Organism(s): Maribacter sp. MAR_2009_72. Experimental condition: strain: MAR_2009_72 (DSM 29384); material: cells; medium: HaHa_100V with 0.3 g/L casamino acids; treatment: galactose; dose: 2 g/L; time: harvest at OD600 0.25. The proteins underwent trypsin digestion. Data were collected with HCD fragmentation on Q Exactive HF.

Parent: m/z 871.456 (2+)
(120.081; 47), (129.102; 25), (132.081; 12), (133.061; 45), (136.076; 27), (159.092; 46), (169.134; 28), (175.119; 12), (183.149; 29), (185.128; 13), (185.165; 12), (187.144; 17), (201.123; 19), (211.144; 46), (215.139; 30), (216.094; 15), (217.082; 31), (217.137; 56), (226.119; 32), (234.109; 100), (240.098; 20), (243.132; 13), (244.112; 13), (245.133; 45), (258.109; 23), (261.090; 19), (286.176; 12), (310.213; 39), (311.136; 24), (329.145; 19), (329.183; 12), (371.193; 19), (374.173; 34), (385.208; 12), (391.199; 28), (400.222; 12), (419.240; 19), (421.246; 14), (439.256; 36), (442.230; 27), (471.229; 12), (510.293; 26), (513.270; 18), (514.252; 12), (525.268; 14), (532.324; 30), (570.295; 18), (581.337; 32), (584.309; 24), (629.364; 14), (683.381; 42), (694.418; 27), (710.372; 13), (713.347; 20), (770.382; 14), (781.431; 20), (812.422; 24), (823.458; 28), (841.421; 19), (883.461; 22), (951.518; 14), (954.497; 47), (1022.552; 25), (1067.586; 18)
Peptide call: IMEPLVEAAIEQALTN (confidence 0.99)
PTMs: none | Formula: C76H128N18O26S | Share of listed intensity explained: 46% | Bonds covered: 11 of 15 | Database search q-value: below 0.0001 | Residues whose order the peaks leave open: I1-M2, E11-L14
Marked peaks:
(120.081; 47) "?", (129.102; 25) "?", (132.081; 12) "?", (133.061; 45) "y1+", (136.076; 27) "?", (159.092; 46) "?", (169.134; 28) "?", (175.119; 12) "?", (183.149; 29) "?", (185.128; 13) "?", (185.165; 12) "?", (187.144; 17) "?", (201.123; 19) "?", (211.144; 46) "?", (215.139; 30) "?", (216.094; 15) "?", (217.082; 31) "y2-NH3+", (217.137; 56) "a2+", (226.119; 32) "?", (234.109; 100) "y2+", (240.098; 20) "?", (243.132; 13) "?", (244.112; 13) "?", (245.133; 45) "b2+", (258.109; 23) "?", (261.090; 19) "?", (286.176; 12) "internal-ALT", (310.213; 39) "internal-PLV", (311.136; 24) "internal-EQA-H2O", (329.145; 19) "internal-EQA", (329.183; 12) "y3-H2O+", (371.193; 19) "internal-IEQ", (374.173; 34) "b3+", (385.208; 12) "internal-EAAI", (391.199; 28) "?", (400.222; 12) "y4-H2O+", (419.240; 19) "?", (421.246; 14) "?", (439.256; 36) "internal-EPLV", (442.230; 27) "internal-AIEQ", (471.229; 12) "b4+", (510.293; 26) "internal-PLVEA", (513.270; 18) "?", (514.252; 12) "?", (525.268; 14) "?", (532.324; 30) "?", (570.295; 18) "?", (581.337; 32) "?", (584.309; 24) "b5+", (629.364; 14) "?", (683.381; 42) "b6+", (694.418; 27) "?", (710.372; 13) "?", (713.347; 20) "?", (770.382; 14) "?", (781.431; 20) "?", (812.422; 24) "b7+", (823.458; 28) "?", (841.421; 19) "?", (883.461; 22) "b8+", (951.518; 14) "?", (954.497; 47) "b9+", (1022.552; 25) "?", (1067.586; 18) "b10+"